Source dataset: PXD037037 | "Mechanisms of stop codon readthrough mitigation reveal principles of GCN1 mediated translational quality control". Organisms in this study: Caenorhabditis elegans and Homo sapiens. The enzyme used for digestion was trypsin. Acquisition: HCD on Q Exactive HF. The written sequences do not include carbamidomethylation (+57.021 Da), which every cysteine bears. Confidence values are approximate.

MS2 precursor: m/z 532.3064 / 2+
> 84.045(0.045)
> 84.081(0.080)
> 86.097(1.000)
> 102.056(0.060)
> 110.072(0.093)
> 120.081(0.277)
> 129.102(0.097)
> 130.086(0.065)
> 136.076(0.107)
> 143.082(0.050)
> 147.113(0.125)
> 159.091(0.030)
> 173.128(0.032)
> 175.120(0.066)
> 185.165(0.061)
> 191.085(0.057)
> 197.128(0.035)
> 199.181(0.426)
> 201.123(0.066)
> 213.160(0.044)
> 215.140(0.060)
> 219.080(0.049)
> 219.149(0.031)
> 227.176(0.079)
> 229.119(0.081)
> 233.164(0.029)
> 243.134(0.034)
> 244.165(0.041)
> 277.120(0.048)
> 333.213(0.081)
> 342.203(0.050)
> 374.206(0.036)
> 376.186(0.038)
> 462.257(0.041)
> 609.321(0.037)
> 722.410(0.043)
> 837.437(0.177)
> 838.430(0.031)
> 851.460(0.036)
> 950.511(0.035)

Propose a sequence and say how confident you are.
LIDLFESVK
P(correct): 0.99

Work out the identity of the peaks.
84.05 = immonium E-18 | 84.08 = immonium K-17 | 86.10 = immonium L/I | 102.06 = immonium E | 120.08 = immonium F | 129.10 = y1-18 | 130.09 = y1-17 | 147.11 = y1 | 199.18 = a2 | 201.12 = internal ID-28 | 227.18 = b2 | 229.12 = internal ID | 277.12 = internal FE | 333.21 = y3 | 342.20 = b3 | 376.19 = internal DLF | 462.26 = y4 | 609.32 = y5 | 722.41 = y6 | 837.44 = y7 | 950.51 = y8

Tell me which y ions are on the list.
y1, y3, y4, y5, y6, y7 and y8.

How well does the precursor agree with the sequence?
The theoretical m/z is 532.3053, which gives an error of +2.0 ppm.

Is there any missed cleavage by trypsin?
There are none.

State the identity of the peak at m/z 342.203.
At m/z 342.203 the ion is b3, which denotes the first 3 residues (LID), charge 1+.